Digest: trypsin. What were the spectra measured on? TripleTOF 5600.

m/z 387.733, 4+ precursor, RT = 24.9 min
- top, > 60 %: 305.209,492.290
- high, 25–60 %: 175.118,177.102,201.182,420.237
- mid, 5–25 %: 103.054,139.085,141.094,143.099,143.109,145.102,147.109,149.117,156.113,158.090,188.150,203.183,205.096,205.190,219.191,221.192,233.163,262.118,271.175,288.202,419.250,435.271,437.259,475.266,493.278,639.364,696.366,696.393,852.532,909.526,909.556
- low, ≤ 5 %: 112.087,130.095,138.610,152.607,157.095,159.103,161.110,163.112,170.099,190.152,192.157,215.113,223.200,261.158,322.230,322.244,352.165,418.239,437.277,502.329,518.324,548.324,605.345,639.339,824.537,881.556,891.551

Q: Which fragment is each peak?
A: 112.087 -> immonium R-NH3 | 158.090 -> y1-NH3 | 175.118 -> y1 | 177.102 -> internal GF-CO | 205.096 -> internal GF | 233.163 -> internal FI-CO | 261.158 -> internal FI | 262.118 -> internal GFG | 271.175 -> y2-NH3 | 288.202 -> y2 | 305.209 -> tag ion | 352.165 -> internal FGF | 418.239 -> y3-NH3 | 420.237 -> b1 | 435.271 -> y3 | 475.266 -> y4-NH3 | 492.290 -> y4 | 548.324 -> b5-H2O++ | 639.364 -> y5 | 824.537 -> a2 | 852.532 -> b2 | 881.556 -> a3 | 891.551 -> b3-H2O | 909.556 -> b3

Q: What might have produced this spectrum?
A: [iTRAQ8plex]-DK[iTRAQ8plex]GFGFIR
P(correct): 99%
Lower-ranked matches: none

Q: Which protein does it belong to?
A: RRM domain-containing protein (NONO, A0ABI7X1L1), residues 107 to 114.

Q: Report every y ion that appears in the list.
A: y1, y2, y3, y4 and y5.

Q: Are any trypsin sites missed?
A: 1 skipped, after K2.

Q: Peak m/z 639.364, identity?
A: The signal at m/z 639.364 corresponds to y5, namely the last 5 residues (FGFIR), charge 1+.